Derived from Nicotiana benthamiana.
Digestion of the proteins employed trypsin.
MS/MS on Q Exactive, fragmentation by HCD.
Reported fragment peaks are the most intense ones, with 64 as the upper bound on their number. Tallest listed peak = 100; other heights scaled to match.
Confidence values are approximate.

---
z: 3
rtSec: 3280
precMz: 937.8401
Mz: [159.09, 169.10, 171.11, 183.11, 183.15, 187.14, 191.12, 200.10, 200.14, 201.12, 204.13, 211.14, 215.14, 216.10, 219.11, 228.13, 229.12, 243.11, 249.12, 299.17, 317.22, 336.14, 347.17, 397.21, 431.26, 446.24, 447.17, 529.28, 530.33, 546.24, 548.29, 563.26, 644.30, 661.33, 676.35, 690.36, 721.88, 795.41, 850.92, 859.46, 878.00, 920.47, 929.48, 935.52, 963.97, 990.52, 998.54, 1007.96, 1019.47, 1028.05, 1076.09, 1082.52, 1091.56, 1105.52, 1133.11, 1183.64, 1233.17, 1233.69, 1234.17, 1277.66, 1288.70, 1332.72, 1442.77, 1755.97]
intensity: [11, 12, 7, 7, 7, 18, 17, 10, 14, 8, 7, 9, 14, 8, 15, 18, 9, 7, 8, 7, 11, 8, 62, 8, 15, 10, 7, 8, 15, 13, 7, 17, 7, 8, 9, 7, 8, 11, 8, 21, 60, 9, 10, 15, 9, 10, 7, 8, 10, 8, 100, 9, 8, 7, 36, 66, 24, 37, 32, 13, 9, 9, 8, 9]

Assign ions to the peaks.
204.13 y2
317.22 y3
431.26 y4
530.33 y5
990.52 y9
878.00 y16++
935.52 y17++
1076.09 y20++
1133.11 y21++
1183.64 y22++
1233.17 y23++
1332.72 y25++
219.11 b2
347.17 b3
446.24 b4
661.33 b6
1288.70 y24-NH3++
529.28 b5-H2O
644.30 b6-NH3
191.12 a2
169.10 int. PA
171.11 int. GL
183.11 int. VT-H2O
183.15 int. PL-CO
200.10 int. AQ
200.14 int. QV-CO
201.12 int. VT
211.14 int. PL
216.10 int. TN
228.13 int. QV
229.12 int. ID
299.17 int. AQV
397.21 int. PAID

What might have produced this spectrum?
{"FAQVTNPAIDPLREGLVMSLEVNLGK": "firm"}

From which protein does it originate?
glutamate synthase (ferredoxin) (LOC104241431, A0A1U7Y601, Nicotiana sylvestris), residues 606 to 631 (other genes whose proteins hold it: 2).

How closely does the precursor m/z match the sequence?
Theoretical m/z = 937.8406, thus error = -0.6 ppm.

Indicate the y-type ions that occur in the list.
y2, y3, y4, y5, y9, y16, y17, y20, y21, y22, y23 and y25.

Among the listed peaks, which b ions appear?
b2, b3, b4 and b6.